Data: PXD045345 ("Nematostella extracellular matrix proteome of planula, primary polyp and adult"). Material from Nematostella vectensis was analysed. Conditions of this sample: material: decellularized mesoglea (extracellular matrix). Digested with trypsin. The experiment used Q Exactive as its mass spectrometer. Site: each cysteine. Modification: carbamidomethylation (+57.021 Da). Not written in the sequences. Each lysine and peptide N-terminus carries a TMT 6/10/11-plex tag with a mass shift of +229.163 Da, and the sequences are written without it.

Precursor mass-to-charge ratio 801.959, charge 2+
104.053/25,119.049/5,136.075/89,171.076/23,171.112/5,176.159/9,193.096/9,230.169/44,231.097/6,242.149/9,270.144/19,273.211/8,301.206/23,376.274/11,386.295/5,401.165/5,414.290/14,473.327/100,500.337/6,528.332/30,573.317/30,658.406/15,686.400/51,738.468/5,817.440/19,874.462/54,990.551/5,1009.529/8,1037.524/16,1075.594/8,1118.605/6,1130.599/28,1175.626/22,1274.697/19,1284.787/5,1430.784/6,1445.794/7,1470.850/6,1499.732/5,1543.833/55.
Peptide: ALNPLGGYDPK
Confidence: confident
Formula: C68[13C]8H121N15[15N]2O20
Explained intensity: 45%
Backbone bonds with an ion: 6 of 10
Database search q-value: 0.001
Residues whose order the peaks leave open: P4-L5, G6-D9
Annotated peaks: 376.274 -> y1, 473.327 -> y2, 1075.594 -> y8, 301.206 -> b1, 414.290 -> b2, 528.332 -> b3, 738.468 -> b5, 1130.599 -> b9, 273.211 -> a1, 386.295 -> a2, 500.337 -> a3, 136.075 -> Imm-Y, 230.169 -> intact tag